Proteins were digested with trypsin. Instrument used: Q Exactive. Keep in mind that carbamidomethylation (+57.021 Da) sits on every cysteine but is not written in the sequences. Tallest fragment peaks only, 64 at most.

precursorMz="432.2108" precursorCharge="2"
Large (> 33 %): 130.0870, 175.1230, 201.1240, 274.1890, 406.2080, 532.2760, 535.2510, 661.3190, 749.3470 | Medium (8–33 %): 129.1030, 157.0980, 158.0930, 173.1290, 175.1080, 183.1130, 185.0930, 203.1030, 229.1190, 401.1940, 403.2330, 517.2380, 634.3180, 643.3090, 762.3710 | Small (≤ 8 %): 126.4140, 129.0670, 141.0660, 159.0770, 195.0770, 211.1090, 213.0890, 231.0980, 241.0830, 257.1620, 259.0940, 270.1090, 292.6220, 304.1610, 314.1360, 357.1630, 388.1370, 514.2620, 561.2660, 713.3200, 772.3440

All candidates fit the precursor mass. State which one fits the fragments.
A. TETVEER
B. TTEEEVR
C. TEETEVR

Answer: B

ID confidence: 99%
Ion assignments:
| m/z | ion |
|---|---|
| 158.0930 | y1-NH3+ |
| 175.1080 | a2+ |
| 185.0930 | b2-H2O+ |
| 201.1240 | int(EV-CO) |
| 203.1030 | b2+ |
| 211.1090 | int(EV-H2O) |
| 213.0890 | int(TE-H2O) |
| 229.1190 | int(EV) |
| 231.0980 | int(TE) |
| 241.0830 | int(EE-H2O) |
| 257.1620 | y2-NH3+ |
| 259.0940 | int(EE) |
| 274.1890 | y2+ |
| 314.1360 | b3-H2O+ |
| 388.1370 | int(EEE) |
| 403.2330 | y3+ |
| 514.2620 | y4-H2O+ |
| 532.2760 | y4+ |
| 643.3090 | y5-H2O+ |
| 661.3190 | y5+ |
| 762.3710 | y6+ |